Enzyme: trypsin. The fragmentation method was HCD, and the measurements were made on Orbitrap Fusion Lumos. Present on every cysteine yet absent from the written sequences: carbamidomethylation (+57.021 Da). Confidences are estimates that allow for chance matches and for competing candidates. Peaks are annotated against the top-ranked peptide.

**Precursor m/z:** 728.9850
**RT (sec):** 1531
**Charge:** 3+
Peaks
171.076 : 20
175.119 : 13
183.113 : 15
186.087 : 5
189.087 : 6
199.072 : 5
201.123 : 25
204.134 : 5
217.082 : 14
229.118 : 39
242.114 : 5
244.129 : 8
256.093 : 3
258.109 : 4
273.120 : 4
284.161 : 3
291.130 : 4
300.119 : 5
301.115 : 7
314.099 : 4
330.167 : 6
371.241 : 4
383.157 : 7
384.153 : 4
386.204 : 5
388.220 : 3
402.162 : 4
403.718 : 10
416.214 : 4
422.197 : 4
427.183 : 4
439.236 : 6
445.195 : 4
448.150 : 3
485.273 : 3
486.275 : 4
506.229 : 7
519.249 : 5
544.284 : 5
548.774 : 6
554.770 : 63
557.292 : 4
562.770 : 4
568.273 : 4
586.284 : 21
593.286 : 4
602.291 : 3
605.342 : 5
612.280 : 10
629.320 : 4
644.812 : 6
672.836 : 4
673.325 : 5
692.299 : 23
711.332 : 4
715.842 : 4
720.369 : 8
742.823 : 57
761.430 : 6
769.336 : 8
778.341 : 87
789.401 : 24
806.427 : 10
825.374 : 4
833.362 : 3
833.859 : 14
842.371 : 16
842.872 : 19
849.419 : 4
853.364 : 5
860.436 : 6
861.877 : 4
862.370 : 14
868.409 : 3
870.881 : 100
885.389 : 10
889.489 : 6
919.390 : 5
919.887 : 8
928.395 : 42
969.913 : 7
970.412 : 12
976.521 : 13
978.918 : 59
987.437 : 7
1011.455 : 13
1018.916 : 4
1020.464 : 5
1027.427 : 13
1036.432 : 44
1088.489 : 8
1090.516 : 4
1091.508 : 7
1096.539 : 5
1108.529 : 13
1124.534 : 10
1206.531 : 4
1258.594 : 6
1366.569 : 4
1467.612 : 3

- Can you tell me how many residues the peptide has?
  Number of residues: 20.

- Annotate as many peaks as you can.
  m/z 175.119: y1
m/z 806.427: y7
m/z 403.718: y7 2+
m/z 439.236: y8 2+
m/z 519.249: y9 2+
m/z 1108.529: y10
m/z 554.770: y10 2+
m/z 612.280: y11 2+
m/z 692.299: y12 2+
m/z 742.823: y13 2+
m/z 778.341: y14 2+
m/z 842.371: y15 2+
m/z 870.881: y16 2+
m/z 928.395: y17 2+
m/z 978.918: y18 2+
m/z 1036.432: y19 2+
m/z 229.118: b2
m/z 330.167: b3
m/z 445.195: b4
m/z 789.401: y7-NH3
m/z 860.436: y8-NH3
m/z 1020.464: y9-NH3
m/z 1090.516: y10-H2O
m/z 1091.508: y10-NH3
m/z 1206.531: y11-NH3
m/z 1366.569: y12-NH3
m/z 1467.612: y13-NH3
m/z 769.336: y14-H2O 2+
m/z 833.362: y15-H2O 2+
m/z 833.859: y15-NH3 2+
m/z 861.877: y16-H2O 2+
m/z 862.370: y16-NH3 2+
m/z 919.390: y17-H2O 2+
m/z 919.887: y17-NH3 2+
m/z 969.913: y18-H2O 2+
m/z 970.412: y18-NH3 2+
m/z 1027.427: y19-H2O 2+
m/z 427.183: b4-H2O
m/z 201.123: a2
m/z 186.087: GQ internal
m/z 189.087: DT-CO internal
m/z 199.072: DT-H2O internal
m/z 217.082: DT internal
m/z 301.115: DGQ internal
m/z 402.162: TDGQ internal
m/z 448.150: ATCD internal
m/z 842.872: y15 2+ iso1

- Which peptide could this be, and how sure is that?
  {"LDTDGQATCDACAPGYTGRR": "secure"}

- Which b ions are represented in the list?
  b2, b3 and b4.